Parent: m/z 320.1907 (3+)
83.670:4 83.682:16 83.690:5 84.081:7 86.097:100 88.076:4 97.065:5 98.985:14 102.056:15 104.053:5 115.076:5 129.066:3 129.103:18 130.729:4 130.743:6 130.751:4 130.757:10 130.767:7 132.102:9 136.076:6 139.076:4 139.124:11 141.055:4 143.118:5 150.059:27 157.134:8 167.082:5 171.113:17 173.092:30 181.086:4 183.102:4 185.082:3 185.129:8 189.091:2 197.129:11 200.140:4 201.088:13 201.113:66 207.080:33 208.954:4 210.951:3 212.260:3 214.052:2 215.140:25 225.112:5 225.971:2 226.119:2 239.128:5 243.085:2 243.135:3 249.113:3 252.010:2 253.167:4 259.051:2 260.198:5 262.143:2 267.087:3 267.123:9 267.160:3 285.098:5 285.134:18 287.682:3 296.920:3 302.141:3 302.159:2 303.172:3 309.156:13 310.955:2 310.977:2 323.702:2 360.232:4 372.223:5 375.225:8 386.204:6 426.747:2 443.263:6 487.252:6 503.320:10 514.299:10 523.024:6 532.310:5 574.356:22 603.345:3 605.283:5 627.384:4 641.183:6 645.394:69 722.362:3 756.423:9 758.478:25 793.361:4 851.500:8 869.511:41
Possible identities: {"AEIAAKDKL": "99%"}
Theoretical neutral mass: 957.5495 Da
Explained intensity: 41%
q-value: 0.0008
Organism: Homo sapiens
Residues the ladder does not order: A1-E2
Annotation: 84.081 (imm(K-17)) | 86.097 (imm(L/I)) | 102.056 (imm(E)) | 132.102 (y1) | 173.092 (a2) | 201.088 (b2) | 260.198 (y2) | 287.682 (y5^2+) | 372.223 (KDK internal) | 375.225 (y3) | 386.204 (AAKD internal) | 443.263 (AKDK internal) | 503.320 (y4) | 574.356 (y5) | 627.384 (y6-18) | 645.394 (y6) | 758.478 (y7) | 869.511 (y8-18)

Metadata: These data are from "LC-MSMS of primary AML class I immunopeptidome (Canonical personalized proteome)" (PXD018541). Source species: Homo sapiens. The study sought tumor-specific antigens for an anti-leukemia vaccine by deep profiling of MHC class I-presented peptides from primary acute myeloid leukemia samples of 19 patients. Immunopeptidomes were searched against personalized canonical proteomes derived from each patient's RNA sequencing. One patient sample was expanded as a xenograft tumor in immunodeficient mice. The sample: material: xenograft tumor from NSG mouse; clinical group: acute myeloid leukemia; extract: MHC class I peptides. A protease was not used on the sample before the peptides were measured. Recorded on Q Exactive HF.